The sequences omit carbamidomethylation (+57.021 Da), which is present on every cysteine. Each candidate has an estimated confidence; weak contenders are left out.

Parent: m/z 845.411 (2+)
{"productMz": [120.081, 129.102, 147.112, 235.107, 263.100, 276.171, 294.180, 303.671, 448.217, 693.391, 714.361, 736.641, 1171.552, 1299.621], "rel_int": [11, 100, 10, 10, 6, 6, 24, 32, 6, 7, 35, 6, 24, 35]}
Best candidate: DFKGASEFDQSALFK (confidence 0.99)
Modified residues: none; Chemical formula: C77H112N18O25; Monoisotopic mass: 1688.8046 Da; Intensity explained: 88%; Bond coverage: 7 of 14; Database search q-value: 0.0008; Precursor neutral mass: 1688.807 Da; Order not fixed by the main ion series: D1-F2, S6-D9, Q10-L13
Fragment matches:
- y(1)-H2O, 129.10
- y(12), 1299.62
- y(13)^2, 714.36
- y(10), 1171.55
- y(2), 294.18
- F immonium, 120.08
- a(2), 235.11
- y(1), 147.11
- y(6), 693.39
- y(2)-H2O, 276.17
- b(4), 448.22
- b(2), 263.10

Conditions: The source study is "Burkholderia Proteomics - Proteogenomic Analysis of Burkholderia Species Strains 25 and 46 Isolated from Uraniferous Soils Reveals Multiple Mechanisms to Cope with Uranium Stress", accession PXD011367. Species sampled: Burkholderia sp. H5.7(2011). Conditions of this sample: strain: SRS-46; genome: SAMN08567954; material: cells; treatment: untreated (no uranium); dose: 0 µM uranium; time: 1 day; medium: 4 M medium with 0.04% yeast extract. The protease here was trypsin. Data acquired on Q Exactive.